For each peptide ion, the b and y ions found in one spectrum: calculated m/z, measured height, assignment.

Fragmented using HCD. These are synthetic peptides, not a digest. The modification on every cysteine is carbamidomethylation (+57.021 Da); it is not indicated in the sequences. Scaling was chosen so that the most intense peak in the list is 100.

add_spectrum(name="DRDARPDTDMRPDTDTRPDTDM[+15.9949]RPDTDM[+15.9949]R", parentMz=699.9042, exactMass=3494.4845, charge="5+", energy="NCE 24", mz_array=np.array([272.135,307.654,322.154,387.162,413.694,514.564,521.731,527.226,538.229,580.254,586.588,587.251,635.264,652.279,665.302,672.305,741.303,742.998,750.309,771.342,815.023,818.686,819.354,821.866,826.380,879.379,890.711,1042.455]), intensity_array=np.array([2,1,49,11,7,2,8,55,3,100,2,1,5,12,2,1,3,4,1,6,29,3,3,2,2,32,1,4]), assignment=["b(2)","b(5)^2+","y(2)","b(3)","b(7)^2+","b(13)^3+","b(9)^2+","y(8)^2+","y(4)","y(14)^3+","b(15)^3+","b(10)^2+","y(10)^2+","y(16)^3+","b(11)^2+","b(17)^3+","y(12)^2+","b(19)^3+","y(6)","b(13)^2+","b(21)^3+","y(20)^3+","y(13)^2+","b(14)^2+","b(7)","b(15)^2+","y(22)^3+","b(9)"])

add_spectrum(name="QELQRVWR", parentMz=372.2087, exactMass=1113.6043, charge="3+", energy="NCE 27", mz_array=np.array([175.119,230.637,258.108,308.688,361.198,371.193,372.717,377.714,429.259,460.267,470.754,493.780]), intensity_array=np.array([12,1,1,31,19,1,88,1,100,15,4,24]), assignment=["y(1)","y(3)^2+","b(2)","y(4)^2+","y(2)","b(3)","y(5)^2+","b(6)^2+","y(6)^2+","y(3)","b(7)^2+","y(7)^2+"])

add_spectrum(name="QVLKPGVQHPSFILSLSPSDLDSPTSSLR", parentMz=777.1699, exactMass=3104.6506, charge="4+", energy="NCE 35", mz_array=np.array([175.119,228.134,288.203,330.687,341.218,375.235,462.267,563.315,586.333,659.867,660.367,716.409,747.400,772.951,816.467,847.438,862.427,916.525,975.511,987.573,1090.537,1177.570,1274.622]), intensity_array=np.array([32,38,5,6,19,8,16,17,5,8,73,13,100,10,12,3,59,5,20,10,14,22,17]), assignment=["y(1)","b(2)","y(2)","y(6)^2+","b(3)","y(3)","y(4)","y(5)","b(11)^2+","b(12)^2+","y(6)","b(13)^2+","y(7)","b(14)^2+","b(15)^2+","y(24)^3+","y(8)","b(17)^2+","y(9)","b(9)","y(10)","y(11)","y(12)"])

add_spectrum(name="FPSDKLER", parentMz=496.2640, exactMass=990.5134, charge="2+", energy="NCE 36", mz_array=np.array([175.119,245.128,273.174,304.162,330.687,332.160,374.203,417.246,422.730,447.187,545.341,660.367,688.366,747.400,844.452]), intensity_array=np.array([22,7,4,6,2,1,15,17,73,1,45,29,1,100,33]), assignment=["y(1)","b(2)","y(4)^2+","y(2)","y(5)^2+","b(3)","y(6)^2+","y(3)","y(7)^2+","b(4)","y(4)","y(5)","b(6)","y(6)","y(7)"])